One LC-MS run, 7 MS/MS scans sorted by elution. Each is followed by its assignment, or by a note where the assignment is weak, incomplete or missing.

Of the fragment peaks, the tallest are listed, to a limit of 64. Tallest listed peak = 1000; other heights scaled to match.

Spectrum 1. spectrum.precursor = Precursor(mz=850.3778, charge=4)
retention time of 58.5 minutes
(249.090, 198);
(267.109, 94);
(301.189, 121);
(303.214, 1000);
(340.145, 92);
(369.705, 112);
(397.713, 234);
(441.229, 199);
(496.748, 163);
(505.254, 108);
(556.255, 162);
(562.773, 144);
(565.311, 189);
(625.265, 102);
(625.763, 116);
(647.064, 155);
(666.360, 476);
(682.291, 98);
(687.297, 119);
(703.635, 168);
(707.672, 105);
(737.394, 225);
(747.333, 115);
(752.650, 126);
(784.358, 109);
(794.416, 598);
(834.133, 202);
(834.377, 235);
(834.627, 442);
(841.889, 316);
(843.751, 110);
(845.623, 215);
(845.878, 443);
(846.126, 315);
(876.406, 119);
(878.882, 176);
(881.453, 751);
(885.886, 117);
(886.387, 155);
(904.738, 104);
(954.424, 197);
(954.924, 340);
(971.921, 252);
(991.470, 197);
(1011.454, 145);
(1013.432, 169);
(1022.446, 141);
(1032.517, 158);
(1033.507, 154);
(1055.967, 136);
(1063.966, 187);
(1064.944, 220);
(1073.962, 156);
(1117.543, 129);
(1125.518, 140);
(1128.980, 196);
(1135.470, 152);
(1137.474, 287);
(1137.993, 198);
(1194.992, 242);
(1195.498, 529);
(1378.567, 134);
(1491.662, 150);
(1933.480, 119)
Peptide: M[Oxidation]TVAHMWFDNQIHEADTTEDQSGATFDKR selected as M+1
Probability correct: 55%
Alternatives: M[Oxidation]TVAHMWFDNQIHEADTTEDQ[Deamidated]SGATFDKR, probability 30%; something unlisted, probability 15%
Precursor neutral mass: 3397.482 Da (M+1 peak)
Labelled peaks, assuming the first: 249.090 = b2, 267.109 = int. HE, 303.214 = y2, 340.145 = int. AHM, 397.713 = y7^2, 441.229 = y8^2, 496.748 = y9-NH3^2, 505.254 = y9^2, 556.255 = b5, 562.773 = y10^2, 565.311 = y4, 625.265 = b10^2, 625.763 = b10^2 isotope, 666.360 = y5, 687.297 = b6, 737.394 = y6, 794.416 = y7, 834.133 = parent-CH4SO^4, 834.377 = parent-CH4SO^4 isotope, 834.627 = parent-CH4SO^4 2nd isotope, 845.623 = parent-H2O^4, 845.878 = parent-NH3^4, 846.126 = parent-NH3^4 isotope, 878.882 = b14^2, 881.453 = y8, 885.886 = y16^2, 886.387 = y16^2 isotope, 954.424 = y17^2, 954.924 = y17^2 isotope, 971.921 = b16^2, 1013.432 = b17-H2O^2, 1022.446 = b17^2, 1063.966 = b18-H2O^2, 1128.980 = b19-NH3^2, 1135.470 = b9, 1137.474 = b19^2, 1194.992 = b20^2, 1195.498 = b20^2 isotope

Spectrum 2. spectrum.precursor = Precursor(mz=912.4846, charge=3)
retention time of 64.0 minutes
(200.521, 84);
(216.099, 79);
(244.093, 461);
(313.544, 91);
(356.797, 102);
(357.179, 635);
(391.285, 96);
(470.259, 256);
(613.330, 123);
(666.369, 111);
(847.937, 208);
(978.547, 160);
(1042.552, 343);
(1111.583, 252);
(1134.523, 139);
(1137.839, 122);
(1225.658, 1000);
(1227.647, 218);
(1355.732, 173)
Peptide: LGDAILSVNGTDLRQATHDQ[Deamidated]AVQALK
Probability correct: 20%
Alternatives: LGDAILSVNGTDLRQATHDQAVQ[Deamidated]ALK, probability 20%; LGDAILSVN[Deamidated]GTDLRQATHDQAVQALK, probability 15%; DQLVAQDVTAKNAIQQIHKEMAQR, probability 5%; something unlisted, probability 40%
Precursor neutral mass: 2734.432 Da
Labelled peaks, assuming the first: 244.093 = int. GDA, 357.179 = b4, 470.259 = b5, 847.937 = y15^2, 1111.583 = y10, 1225.658 = y23^2

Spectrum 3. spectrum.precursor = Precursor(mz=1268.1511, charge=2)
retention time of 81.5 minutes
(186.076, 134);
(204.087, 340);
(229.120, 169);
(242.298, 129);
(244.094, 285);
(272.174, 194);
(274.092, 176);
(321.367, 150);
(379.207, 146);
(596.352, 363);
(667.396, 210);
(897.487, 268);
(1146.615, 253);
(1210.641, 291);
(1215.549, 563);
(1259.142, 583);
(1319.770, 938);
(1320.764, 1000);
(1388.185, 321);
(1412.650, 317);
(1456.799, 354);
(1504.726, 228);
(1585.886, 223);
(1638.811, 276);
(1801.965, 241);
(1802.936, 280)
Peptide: DQLQTFSEEHPVLLTEAPLNPR selected as M+1
Probability correct: 40%
Alternatives: DQLQ[Deamidated]TFSEEHPVLLTEAPLNPR, probability 35%; something unlisted, probability 25%
Precursor neutral mass: 2534.288 Da (M+1 peak)
Labelled peaks, assuming the first: 244.094 = b2, 272.174 = y2, 596.352 = y5, 667.396 = y6, 897.487 = y8, 1215.549 = b10, 1259.142 = parent-NH3^2, 1319.770 = y12, 1320.764 = y12 isotope, 1585.886 = y14, 1801.965 = y16

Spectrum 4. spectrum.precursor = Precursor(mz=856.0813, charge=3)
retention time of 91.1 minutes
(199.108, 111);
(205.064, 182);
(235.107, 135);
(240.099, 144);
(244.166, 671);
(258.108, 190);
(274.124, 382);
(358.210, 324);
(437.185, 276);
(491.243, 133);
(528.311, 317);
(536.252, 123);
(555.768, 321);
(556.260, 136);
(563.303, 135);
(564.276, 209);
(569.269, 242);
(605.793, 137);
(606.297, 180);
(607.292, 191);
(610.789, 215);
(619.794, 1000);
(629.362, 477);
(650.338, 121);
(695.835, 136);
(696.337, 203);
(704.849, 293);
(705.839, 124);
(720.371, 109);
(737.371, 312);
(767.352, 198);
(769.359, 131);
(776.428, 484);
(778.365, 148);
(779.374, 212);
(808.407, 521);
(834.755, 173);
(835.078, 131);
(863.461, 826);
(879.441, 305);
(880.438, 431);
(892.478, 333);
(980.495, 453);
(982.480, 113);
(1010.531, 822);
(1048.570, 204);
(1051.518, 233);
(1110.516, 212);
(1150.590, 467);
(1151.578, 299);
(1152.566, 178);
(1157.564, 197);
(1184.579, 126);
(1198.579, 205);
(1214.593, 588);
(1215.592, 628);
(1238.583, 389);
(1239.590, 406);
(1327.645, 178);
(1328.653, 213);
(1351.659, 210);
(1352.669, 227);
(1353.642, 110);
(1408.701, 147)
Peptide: TPGTWSHITEQIGM[Oxidation]FSFTGLNPK selected as M+1
Probability correct: 90%
Bonds covered: 15 of 22
Precursor neutral mass: 2565.222 Da (M+1 peak)
Labelled peaks: 199.108 = b2, 205.064 = int. GM[Oxidation], 235.107 = int. FS, 240.099 = int. EQ-H2O, 244.166 = y2, 258.108 = int. EQ, 358.210 = y3, 491.243 = b9^2, 528.311 = y5, 555.768 = b10^2, 610.789 = b11-H2O^2, 619.794 = b11^2, 629.362 = y6, 695.835 = b13-H2O^2, 696.337 = b13-NH3^2, 704.849 = b13^2, 767.352 = b7, 769.359 = b14-H2O^2, 776.428 = y7, 778.365 = b14^2, 863.461 = y8, 880.438 = b8, 1010.531 = y9, 1110.516 = b10, 1150.590 = y11-CH4SO, 1157.564 = y10, 1214.593 = y11, 1215.592 = y11 isotope, 1238.583 = b11, 1239.590 = b11 isotope, 1351.659 = b12, 1352.669 = b12 isotope, 1408.701 = b13

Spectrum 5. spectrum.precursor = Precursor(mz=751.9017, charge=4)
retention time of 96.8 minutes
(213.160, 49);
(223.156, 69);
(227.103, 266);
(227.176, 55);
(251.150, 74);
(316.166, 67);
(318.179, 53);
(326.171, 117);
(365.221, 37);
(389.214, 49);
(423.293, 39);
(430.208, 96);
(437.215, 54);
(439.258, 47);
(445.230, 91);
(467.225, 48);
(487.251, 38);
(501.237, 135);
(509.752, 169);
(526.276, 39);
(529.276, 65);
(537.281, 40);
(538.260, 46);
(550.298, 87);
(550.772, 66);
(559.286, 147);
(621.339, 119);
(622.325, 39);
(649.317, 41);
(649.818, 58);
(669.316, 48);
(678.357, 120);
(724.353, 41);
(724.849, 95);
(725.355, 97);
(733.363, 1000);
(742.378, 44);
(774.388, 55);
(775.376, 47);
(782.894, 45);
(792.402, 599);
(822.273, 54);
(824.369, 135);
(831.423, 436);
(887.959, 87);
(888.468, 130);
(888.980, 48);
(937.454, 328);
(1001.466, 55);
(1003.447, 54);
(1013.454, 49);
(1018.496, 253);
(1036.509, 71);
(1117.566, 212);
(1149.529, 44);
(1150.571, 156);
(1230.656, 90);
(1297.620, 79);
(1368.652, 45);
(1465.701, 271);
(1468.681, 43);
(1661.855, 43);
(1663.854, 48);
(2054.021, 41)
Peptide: HIADLAGNPEVILPVPAFNVIN[Ammonia-loss]GGSHAGNK
Probability correct: 70%
Alternatives: something unlisted, probability 30%
Precursor neutral mass: 3003.578 Da
Labelled peaks: 213.160 = int. VI, 223.156 = a2, 227.103 = int. PE, 227.176 = int. IL, 251.150 = b2, 316.166 = int. PAF, 318.179 = y3, 326.171 = int. PEV, 365.221 = int. PVPA, 389.214 = y4, 430.208 = int. PAFN, 437.215 = b4, 439.258 = int. PEVI, 445.230 = b9^2, 501.237 = b10-NH3^2, 509.752 = b10^2, 526.276 = y5, 529.276 = int. PAFNV, 550.298 = b5, 550.772 = b11-NH3^2, 559.286 = b11^2, 621.339 = b6, 649.317 = y13^2, 649.818 = y13^2 isotope, 678.357 = b7, 724.353 = y15-H2O^2, 724.849 = y15-NH3^2, 725.355 = y15-NH3^2 isotope, 733.363 = y15^2, 774.388 = b8-H2O, 775.376 = b8-NH3, 782.894 = y16^2, 792.402 = b8, 824.369 = y9, 831.423 = y17^2, 887.959 = y18^2, 888.468 = y18^2 isotope, 937.454 = y10, 1001.466 = b10-NH3, 1018.496 = b10, 1036.509 = y11, 1117.566 = b11, 1150.571 = y12, 1230.656 = b12, 1297.620 = y13, 1368.652 = y14, 1465.701 = y15, 1661.855 = y17

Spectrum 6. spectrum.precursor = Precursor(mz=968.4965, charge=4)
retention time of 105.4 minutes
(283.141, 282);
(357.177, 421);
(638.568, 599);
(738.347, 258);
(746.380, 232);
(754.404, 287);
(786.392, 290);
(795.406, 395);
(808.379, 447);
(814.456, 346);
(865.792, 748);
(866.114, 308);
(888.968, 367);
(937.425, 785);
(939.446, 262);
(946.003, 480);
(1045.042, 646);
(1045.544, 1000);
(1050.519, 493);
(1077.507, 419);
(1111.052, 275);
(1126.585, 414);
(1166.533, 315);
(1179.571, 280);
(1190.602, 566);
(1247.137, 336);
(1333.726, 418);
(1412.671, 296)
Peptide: VHEEEIAELQ[Deamidated]AQIQYAQISVEMDVSSKPDLSAALK
Probability correct: 45%
Alternatives: VHEEEIAELQAQIQYAQISVEMDVSSKPDLSAALK selected as M+1, probability 40%; VHEEEIAELQAQ[Deamidated]IQYAQISVEMDVSSKPDLSAALK, probability 5%
Precursor neutral mass: 3869.957 Da
Labelled peaks, assuming the first: 746.380 = b13^2, 808.379 = b7, 814.456 = y8, 888.968 = y17^2, 937.425 = b8, 1045.042 = y20^2, 1045.544 = y29^3, 1050.519 = b9, 1126.585 = y21^2, 1179.571 = b10, 1190.602 = y22^2, 1247.137 = y23^2, 1412.671 = b25-H2O^2

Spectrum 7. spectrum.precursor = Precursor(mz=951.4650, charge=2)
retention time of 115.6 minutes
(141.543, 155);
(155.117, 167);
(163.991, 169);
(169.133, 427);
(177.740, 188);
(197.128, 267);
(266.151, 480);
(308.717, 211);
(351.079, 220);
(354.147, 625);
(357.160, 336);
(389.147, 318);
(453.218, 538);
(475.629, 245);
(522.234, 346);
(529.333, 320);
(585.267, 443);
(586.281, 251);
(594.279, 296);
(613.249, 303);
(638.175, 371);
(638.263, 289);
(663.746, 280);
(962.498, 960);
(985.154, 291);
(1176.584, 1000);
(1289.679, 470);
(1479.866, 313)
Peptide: C[Pyro-carbamidomethyl]LPVC[Carbamidomethyl]IDVGTDNMALLK
Probability correct: 40%
Alternatives: something unlisted, probability 60%
Precursor neutral mass: 1900.915 Da
Labelled peaks: 354.147 = b3, 357.160 = int. PVC[Carbamidomethyl], 389.147 = int. C[Carbamidomethyl]ID, 453.218 = b4, 585.267 = int. PVC[Carbamidomethyl]ID, 613.249 = b5, 962.498 = y9, 1176.584 = y11, 1289.679 = y12

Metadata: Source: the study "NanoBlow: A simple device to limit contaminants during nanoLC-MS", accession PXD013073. The sample comes from Mus musculus. The study tests a simple gas-curtain device (NanoBlow) that keeps contaminant ions out of the mass spectrometer inlet during nanoLC-MS. A mouse brain tryptic digest was injected repeatedly at two peptide loads to follow contaminant build-up and peptide identifications over many injections. Conditions of this sample: material: brain tryptic digest; dose: 100 ng peptide injected. Enzyme used for proteolysis: trypsin. The spectra come from Q Exactive, and fragmentation was by HCD.